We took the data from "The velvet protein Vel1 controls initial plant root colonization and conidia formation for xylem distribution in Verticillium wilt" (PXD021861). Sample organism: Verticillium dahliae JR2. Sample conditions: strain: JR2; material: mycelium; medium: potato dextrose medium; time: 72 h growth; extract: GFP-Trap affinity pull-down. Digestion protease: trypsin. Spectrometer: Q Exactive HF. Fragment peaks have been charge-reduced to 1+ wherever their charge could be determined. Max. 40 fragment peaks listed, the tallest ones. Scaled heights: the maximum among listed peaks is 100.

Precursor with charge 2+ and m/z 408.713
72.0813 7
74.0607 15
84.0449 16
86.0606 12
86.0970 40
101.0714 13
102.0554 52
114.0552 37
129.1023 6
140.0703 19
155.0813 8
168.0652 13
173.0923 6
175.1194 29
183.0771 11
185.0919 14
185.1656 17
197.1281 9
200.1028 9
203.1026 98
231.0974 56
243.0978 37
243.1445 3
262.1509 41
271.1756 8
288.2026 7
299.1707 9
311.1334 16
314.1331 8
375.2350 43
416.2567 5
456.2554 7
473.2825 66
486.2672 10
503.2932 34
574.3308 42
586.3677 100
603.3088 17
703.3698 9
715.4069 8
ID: (ac)-AEAQISR
Confidence: 99%
Modified residues: acetylation on the N-terminus
Molecular formula: C33H57N11O13
Theoretical neutral mass: 815.4137 Da
Explained intensity: 45%
Cleavages seen: 6 of 6
Precursor neutral mass: 815.411 Da
Fragment annotation:
84.0449 immonium E-H2O
86.0606 a1
86.0970 immonium L/I
101.0714 immonium Q
102.0554 immonium E
114.0552 b1
175.1194 y1
243.0978 b2
243.1445 y4-H2O++
262.1509 y2
314.1331 b3
375.2350 y3
486.2672 y4-NH3
503.2932 y4
574.3308 y5
703.3698 y6